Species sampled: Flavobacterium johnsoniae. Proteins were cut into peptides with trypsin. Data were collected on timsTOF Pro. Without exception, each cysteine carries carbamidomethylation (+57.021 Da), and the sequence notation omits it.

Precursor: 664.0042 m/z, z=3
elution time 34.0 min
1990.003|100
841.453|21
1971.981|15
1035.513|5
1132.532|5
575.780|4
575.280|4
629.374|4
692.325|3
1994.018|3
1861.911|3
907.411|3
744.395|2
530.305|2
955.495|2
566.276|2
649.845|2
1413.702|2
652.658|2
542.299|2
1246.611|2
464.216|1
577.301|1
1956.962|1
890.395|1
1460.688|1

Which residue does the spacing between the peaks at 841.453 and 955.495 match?
A difference of 114.042 is observed; it matches asparagine (N), residue mass 114.043.

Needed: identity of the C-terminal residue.
R, arginine.

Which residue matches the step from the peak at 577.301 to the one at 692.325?
Peak-to-peak difference 115.024; matches aspartate (D), residue mass 115.027.

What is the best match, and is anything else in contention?
#1 KGDYLDTNKNPDVNLGAR (confident, 99%)

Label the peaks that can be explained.
1990.003 precursor
841.453 y8
1035.513 b9
1132.532 b10-17
575.780 b10(2+) isotope
575.280 b10(2+)
629.374 y6
692.325 b6
1861.911 y17
907.411 b8
744.395 y7
530.305 y5
955.495 y9
566.276 b10-18(2+)
649.845 y12(2+)
1413.702 y13
542.299 y10(2+)
1246.611 b11
464.216 b4
577.301 b5
890.395 b8-17
1460.688 b13

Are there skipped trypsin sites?
No cut occurred after K1 and K9, so the count is 2.

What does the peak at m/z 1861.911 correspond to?
Identity of m/z 1861.911: y17 - the last 17 residues (GDYLDTNKNPDVNLGAR), charge 1+.

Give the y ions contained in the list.
y5, y6, y7, y8, y9, y10, y12, y13 and y17.

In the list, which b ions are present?
b4, b5, b6, b8, b9, b10, b11 and b13.